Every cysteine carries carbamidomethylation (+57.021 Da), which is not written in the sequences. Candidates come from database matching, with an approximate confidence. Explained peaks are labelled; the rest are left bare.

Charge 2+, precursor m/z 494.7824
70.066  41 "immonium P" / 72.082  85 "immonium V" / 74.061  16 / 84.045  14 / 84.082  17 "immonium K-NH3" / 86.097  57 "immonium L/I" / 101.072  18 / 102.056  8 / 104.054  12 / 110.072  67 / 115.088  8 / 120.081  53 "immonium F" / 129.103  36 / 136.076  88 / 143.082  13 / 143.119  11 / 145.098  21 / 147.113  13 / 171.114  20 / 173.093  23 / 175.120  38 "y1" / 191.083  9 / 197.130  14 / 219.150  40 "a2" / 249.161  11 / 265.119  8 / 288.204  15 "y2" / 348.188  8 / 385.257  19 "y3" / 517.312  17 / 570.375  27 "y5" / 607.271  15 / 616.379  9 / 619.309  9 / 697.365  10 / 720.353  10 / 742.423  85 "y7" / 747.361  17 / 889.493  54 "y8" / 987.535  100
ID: VFGDGKPLR
P(correct): 99%
Formula: C45H73N13O12
Monoisotopic mass: 987.5502 Da
Error: +0.1 ppm
Share of listed intensity explained: 47%
Backbone bonds with an ion: 6 of 8
Measured neutral mass: 987.550 Da
Residues whose order the peaks leave open: G3-D4, G5-K6

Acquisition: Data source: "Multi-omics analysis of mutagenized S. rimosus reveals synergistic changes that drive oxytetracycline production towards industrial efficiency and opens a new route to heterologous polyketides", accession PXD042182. The material is from Streptomyces rimosus subsp. rimosus. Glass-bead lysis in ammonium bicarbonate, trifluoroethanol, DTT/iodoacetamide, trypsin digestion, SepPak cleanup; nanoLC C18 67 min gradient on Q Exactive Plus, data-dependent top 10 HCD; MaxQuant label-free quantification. The digest was prepared with trypsin. Fragments with a clear isotope pattern were recalculated as singly charged ions.